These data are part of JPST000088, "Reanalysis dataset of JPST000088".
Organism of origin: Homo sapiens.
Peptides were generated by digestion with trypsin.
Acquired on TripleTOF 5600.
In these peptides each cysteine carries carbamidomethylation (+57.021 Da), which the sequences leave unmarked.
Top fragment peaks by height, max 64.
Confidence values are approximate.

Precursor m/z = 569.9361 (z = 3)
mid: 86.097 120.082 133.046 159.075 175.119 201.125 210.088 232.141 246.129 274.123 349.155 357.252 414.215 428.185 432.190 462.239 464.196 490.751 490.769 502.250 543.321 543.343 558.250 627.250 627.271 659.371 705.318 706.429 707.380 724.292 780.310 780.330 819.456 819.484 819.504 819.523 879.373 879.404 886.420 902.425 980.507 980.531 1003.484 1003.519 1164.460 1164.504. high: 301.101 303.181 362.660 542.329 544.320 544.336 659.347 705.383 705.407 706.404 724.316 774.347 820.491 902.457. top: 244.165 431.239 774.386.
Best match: LSDGQGFTQDDIQAGR
How sure: firm
Elemental formula: C70H110N22O28
Monoisotopic mass: 1706.7860 Da
Mass error: +0.3 ppm
Matched intensity: 32%
Backbone bonds with an ion: 11 of 15
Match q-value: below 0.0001
Source protein: Chondroitin sulfate proteoglycan 4 (CSPG4, Q6UVK1)
Residues the ladder does not order: L1-S2, D3-G6
What each peak is:
86.10 → immonium L/I
120.08 → immonium F
175.12 → y1
201.13 → b2
232.14 → y2
303.18 → y3
414.22 → y4-NH3
431.24 → y4
502.25 → y9^2
544.32 → y5
558.25 → b6
659.35 → y6
705.32 → b7
774.39 → y7
902.43 → y8
1003.48 → y9
1164.46 → b11